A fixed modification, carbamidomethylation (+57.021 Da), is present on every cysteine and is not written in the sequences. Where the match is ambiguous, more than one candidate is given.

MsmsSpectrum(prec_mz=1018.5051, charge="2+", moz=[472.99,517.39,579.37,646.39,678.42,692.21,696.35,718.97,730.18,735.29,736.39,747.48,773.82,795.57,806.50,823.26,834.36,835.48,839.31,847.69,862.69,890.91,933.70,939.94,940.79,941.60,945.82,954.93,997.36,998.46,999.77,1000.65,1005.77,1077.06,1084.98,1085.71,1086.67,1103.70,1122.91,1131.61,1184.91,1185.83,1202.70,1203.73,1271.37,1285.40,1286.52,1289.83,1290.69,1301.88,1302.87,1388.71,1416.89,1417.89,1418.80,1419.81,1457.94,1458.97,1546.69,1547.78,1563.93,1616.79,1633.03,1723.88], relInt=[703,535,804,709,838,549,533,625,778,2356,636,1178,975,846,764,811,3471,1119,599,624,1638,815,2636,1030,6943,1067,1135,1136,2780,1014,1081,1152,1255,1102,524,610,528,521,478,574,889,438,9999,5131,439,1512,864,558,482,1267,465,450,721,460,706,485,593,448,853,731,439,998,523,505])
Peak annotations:
m/z 517.39: y4
m/z 646.39: y5
m/z 735.29: b6
m/z 736.39: b6 isotope
m/z 747.48: y6
m/z 806.50: a7
m/z 834.36: b7
m/z 835.48: b7 isotope
m/z 862.69: y15^2+
m/z 933.70: y8
m/z 940.79: y17^2+
m/z 1085.71: b10-H2O
m/z 1086.67: b10-H2O isotope
m/z 1103.70: b10
m/z 1202.70: y11
m/z 1203.73: y11 isotope
m/z 1289.83: b12
m/z 1290.69: b12 isotope
m/z 1301.88: y12
m/z 1302.87: y12 isotope
m/z 1416.89: y13
m/z 1417.89: y13 isotope
m/z 1546.69: y14-NH3
m/z 1547.78: y14-NH3 isotope
m/z 1563.93: y14
m/z 1633.03: b15
m/z 1723.88: y15
Best candidate: (+43.01)-LGVCFDVPTASVTEIQEK
Confidence: 85%
Modifications: carbamylation on the N-terminus; Theoretical neutral mass: 2034.9932 Da; Share of listed intensity explained: 59%; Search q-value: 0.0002; From protein: Nucleolar RNA helicase 2 (DDX21, Q9NR30); Protein positions: 679-696; Organism: Homo sapiens; Measured neutral mass: 2034.996 Da

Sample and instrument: The study covers Homo sapiens and Mus musculus. The sample: method: CID, ion trap MS/MS peak list (MaxQuant). Protein cleavage by trypsin. Fragment m/z values are accurate only to about 0.5.